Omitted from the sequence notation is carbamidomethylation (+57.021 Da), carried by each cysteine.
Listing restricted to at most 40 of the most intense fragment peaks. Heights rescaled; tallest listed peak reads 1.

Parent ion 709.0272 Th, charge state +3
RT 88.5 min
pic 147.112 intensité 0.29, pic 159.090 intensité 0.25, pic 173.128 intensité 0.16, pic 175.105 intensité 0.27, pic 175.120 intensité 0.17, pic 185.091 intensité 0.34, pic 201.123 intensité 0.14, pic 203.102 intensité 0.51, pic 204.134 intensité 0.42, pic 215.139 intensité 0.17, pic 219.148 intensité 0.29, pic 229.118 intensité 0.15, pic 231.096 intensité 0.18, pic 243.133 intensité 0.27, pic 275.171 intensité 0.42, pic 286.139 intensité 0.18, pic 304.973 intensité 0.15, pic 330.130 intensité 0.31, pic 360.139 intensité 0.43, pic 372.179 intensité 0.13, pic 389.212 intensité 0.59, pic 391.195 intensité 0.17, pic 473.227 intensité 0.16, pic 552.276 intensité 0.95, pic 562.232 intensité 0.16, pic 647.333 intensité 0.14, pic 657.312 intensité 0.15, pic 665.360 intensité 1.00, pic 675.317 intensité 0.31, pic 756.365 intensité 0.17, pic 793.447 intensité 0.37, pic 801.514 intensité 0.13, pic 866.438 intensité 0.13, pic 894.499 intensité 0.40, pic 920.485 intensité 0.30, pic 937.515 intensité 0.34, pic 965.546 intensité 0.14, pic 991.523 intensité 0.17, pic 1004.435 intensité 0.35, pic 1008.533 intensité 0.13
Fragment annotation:
147.112	y1
175.105	a2
185.091	b2-H2O
201.123	int DL-CO
203.102	b2
204.134	y2
215.139	int EL-CO
229.118	int DL
231.096	int TE
243.133	int EL
275.171	y3
286.139	b3-H2O
330.130	int VDD
360.139	int TEE
389.212	y4
391.195	int LYN
552.276	y5
562.232	b5
657.312	b6-H2O
665.360	y6
675.317	b6
756.365	b7-H2O
920.485	y8-NH3
937.515	y8
991.523	y9-NH3
1004.435	b9
1008.533	y9
Candidates, best first:
#1 TTTEELVDDLATK[+43.0058]LYNAGK - 90%
Chemical formula: C91H149N23O35 | Calculated monoisotopic mass: 2124.0586 Da | Mass error: +0.5 ppm | Explained intensity: 77% | Source protein: Phytanoyl-CoA dioxygenase (DPMN_090115, A0A9D4QY18) | Protein's organism: Dreissena polymorpha | Order taken from the database: T3-E5, V7-D9, T12-K13

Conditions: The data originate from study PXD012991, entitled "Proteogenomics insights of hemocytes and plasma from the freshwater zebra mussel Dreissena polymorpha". The biological source of the sample is Dreissena polymorpha. The proteins had been digested by trypsin. Instrument of acquisition: Q Exactive.